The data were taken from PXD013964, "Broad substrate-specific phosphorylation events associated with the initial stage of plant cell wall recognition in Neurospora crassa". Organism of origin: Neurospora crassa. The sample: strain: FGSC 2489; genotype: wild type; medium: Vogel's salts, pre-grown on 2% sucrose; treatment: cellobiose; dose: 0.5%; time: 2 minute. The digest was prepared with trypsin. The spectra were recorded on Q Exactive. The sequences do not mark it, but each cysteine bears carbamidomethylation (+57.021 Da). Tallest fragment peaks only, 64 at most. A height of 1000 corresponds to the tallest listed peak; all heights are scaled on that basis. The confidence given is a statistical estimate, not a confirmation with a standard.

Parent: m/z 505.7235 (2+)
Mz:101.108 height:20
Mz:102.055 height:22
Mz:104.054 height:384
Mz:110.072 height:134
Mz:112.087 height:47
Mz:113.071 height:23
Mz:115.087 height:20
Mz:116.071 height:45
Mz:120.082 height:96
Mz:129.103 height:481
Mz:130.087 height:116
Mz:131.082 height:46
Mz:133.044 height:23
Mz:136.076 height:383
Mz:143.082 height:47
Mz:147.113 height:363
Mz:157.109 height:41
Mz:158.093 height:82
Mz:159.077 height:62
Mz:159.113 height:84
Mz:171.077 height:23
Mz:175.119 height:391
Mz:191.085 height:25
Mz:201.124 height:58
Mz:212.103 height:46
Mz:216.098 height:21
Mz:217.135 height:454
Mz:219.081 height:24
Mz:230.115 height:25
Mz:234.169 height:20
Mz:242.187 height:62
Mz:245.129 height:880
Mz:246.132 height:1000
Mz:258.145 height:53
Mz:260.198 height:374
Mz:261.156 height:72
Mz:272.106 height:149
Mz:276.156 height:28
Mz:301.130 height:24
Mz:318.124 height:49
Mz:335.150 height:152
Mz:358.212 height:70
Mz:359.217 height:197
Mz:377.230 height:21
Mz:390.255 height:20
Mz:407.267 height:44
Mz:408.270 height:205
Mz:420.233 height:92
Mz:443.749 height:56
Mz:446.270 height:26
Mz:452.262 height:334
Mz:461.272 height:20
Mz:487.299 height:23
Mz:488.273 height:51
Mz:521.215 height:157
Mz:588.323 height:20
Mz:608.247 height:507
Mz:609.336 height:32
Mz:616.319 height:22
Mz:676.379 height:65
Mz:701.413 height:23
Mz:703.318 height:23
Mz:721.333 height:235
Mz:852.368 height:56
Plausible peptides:
1. ASMLSGECR - 99%
Mods: only the fixed ones | Chemical formula: C38H67N13O15S2 | Error: +0.3 ppm | Backbone bonds with an ion: 6 of 8 | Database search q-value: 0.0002 | Source protein: Mitochondrial inner membrane protease atp23 (atp23, Q7RYM1) | Measured neutral mass: 1009.432 Da
Assigned peaks: 608.25 y5; 175.12 y1; 104.05 imm M; 721.33 y6; 521.22 y4; 335.15 y2; 272.11 b3-H2O; 158.09 y1-NH3; 159.08 b2; 852.37 y7; 258.15 internal-LSG; 318.12 y2-NH3; 112.09 imm R-NH3; 131.08 a2; 157.11 y1-H2O; 703.32 y6-H2O; 133.04 imm C(cam); 102.06 imm E